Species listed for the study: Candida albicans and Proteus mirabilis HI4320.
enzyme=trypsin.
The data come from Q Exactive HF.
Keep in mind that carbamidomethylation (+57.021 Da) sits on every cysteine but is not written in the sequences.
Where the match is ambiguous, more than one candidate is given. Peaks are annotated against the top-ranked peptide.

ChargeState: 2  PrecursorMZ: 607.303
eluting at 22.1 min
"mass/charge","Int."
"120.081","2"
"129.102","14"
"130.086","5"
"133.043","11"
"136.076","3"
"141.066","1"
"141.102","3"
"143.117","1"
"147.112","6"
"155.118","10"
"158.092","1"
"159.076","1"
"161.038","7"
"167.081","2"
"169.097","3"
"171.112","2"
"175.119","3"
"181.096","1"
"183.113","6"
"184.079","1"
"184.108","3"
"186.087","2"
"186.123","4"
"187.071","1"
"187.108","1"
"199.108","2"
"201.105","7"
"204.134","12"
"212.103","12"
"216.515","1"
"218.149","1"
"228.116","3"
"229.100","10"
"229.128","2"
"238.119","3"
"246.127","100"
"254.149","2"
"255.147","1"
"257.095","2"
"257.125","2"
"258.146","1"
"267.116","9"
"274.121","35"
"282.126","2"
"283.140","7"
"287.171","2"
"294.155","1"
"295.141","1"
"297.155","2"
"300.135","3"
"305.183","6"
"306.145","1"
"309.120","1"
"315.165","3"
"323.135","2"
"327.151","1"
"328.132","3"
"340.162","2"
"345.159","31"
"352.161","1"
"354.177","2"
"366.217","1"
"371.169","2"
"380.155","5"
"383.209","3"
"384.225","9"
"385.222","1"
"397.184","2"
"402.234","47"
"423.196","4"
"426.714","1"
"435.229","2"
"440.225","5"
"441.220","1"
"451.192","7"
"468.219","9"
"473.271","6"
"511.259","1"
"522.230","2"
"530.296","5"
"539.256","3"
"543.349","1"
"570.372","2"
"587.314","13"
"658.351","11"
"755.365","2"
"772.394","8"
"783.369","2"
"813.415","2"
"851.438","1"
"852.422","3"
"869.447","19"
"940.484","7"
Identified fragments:
| m/z | ion |
|---|---|
| 147.11 | y1 +K |
| 204.13 | y2 +G |
| 305.18 | y3 +T |
| 402.23 | y4 +P |
| 473.27 | y5 +A |
| 530.30 | y6 +G |
| 587.31 | y7 +G |
| 658.35 | y8 +A |
| 772.39 | y9 +N |
| 869.45 | y10 +P |
| 435.23 | y10++ |
| 940.48 | y11 +A |
| 274.12 | b2 +CL |
| 345.16 | b3 +A |
| 129.10 | y1-H2O |
| 130.09 | y1-NH3 |
| 186.12 | y2-H2O |
| 187.11 | y2-NH3 |
| 287.17 | y3-H2O |
| 384.23 | y4-H2O |
| 755.37 | y9-NH3 |
| 851.44 | y10-H2O |
| 852.42 | y10-NH3 |
| 426.71 | y10-NH3++ |
| 327.15 | b3-H2O |
| 133.04 | a1 |
| 246.13 | a2 |
| 141.07 | internal TG-H2O |
| 141.10 | internal AP-CO |
| 158.09 | internal NA-CO |
| 159.08 | internal TG |
| 169.10 | internal AP |
| 171.11 | internal PT-CO |
| 181.10 | internal PT-H2O |
| 184.11 | internal PN-CO |
| 186.09 | internal NA |
| 199.11 | internal PT |
| 212.10 | internal PN |
| 257.13 | internal AGGA |
| 283.14 | internal APN |
| 340.16 | internal PNAG |
| 354.18 | internal APNA |
| 397.18 | internal PNAGG |
| 468.22 | internal PNAGGA |
Assignment: CLAPNAGGAPTGK - 99%
Backbone bonds with an ion: 11 of 12 | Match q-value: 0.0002 | Precursor neutral mass: 1212.591 Da | Termini: one end was not made by the enzyme